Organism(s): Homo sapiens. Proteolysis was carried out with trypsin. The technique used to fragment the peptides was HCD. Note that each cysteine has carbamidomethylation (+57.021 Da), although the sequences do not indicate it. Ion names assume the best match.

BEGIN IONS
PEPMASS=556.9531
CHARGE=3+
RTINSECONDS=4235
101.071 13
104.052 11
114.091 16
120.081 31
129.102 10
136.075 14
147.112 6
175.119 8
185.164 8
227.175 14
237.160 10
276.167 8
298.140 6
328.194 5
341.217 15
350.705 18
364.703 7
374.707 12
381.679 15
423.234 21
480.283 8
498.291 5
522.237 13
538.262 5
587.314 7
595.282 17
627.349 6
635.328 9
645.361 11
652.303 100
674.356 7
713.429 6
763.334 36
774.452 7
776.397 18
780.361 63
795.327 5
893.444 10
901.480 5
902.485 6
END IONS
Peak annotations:
- y1+, 175.119
- y2+, 276.167
- y3+, 423.234
- y4+, 538.262
- y5+, 595.282
- y6+, 652.303
- y7+, 780.361
- y8+, 893.444
- b4+, 498.291
- b5+, 645.361
- b6+, 776.397
- y7-NH3+, 763.334
- y7-H2O++, 381.679
- b2-H2O+, 237.160
- b4-H2O+, 480.283
- b5-H2O+, 627.349
- a1+, 114.091
- a2+, 227.175
- int. KDFM, 522.237
- imm(Q), 101.071
- imm(M), 104.052
- imm(F), 120.081
Match: [Acetyl]-VIKDFMIQGGDFTR (almost certain, 99%)
Mods: acetylation on the N-terminus; Formula: C75H117N19O22S; Calculated mass: 1667.8341 Da; Precursor error: +2.0 ppm; Bonds covered: 10 of 13; Protein match: Peptidyl-prolyl cis-trans isomerase B (PPIB, P23284); Position in protein: 96-109; Residues whose order the peaks leave open: V1-D4